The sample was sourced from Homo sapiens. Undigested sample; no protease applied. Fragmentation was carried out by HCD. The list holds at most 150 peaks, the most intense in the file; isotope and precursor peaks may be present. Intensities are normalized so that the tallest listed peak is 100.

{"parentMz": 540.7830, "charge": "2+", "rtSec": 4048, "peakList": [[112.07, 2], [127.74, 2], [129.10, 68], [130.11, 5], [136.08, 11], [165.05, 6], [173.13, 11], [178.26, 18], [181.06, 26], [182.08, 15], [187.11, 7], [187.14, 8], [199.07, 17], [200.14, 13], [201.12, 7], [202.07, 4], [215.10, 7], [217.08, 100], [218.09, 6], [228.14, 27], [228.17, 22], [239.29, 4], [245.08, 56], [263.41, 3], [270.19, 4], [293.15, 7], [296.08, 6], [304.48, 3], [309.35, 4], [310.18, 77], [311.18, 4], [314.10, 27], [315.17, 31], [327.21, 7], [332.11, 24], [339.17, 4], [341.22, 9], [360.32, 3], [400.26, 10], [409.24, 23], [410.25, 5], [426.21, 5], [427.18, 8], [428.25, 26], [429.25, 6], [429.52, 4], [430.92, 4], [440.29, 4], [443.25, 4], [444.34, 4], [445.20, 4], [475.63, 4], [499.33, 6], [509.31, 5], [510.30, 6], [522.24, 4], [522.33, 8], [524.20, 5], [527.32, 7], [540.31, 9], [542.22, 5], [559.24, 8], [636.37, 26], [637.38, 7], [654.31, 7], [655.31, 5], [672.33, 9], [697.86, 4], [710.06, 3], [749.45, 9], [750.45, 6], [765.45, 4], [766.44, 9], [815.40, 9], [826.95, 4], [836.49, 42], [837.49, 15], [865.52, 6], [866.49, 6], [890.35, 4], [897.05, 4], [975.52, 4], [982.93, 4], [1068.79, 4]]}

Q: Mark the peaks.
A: 136.08 [immonium Y] | 182.08 [y(1)] | 217.08 [a(2)] | 218.09 [a(2) iso1] | 245.08 [b(2)] | 293.15 [y(2)-NH3] | 310.18 [y(2)] | 311.18 [y(2) iso1] | 315.17 [internal DKA] | 409.24 [y(3)] | 410.25 [y(3) iso1] | 426.21 [b(4)-H2O] | 427.18 [b(4)-NH3] | 428.25 [internal KADL] | 429.25 [internal KADL iso1] | 522.33 [y(4)] | 559.24 [b(5)] | 654.31 [b(6)-H2O] | 672.33 [b(6)] | 836.49 [y(7)] | 837.49 [y(7) iso1]

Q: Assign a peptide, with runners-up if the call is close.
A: EDKADLVKY - 98%

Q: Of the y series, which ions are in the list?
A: y1, y2, y3, y4 and y7.

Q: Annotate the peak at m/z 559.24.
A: The peak at m/z 559.24 is assigned to b(5), which represents the first 5 residues (EDKAD), charge 1+.

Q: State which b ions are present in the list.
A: b2, b5 and b6.

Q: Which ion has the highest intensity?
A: The annotation at m/z 217.08 is a(2), which stands for the first 2 residues (ED), charge 1+, minus CO.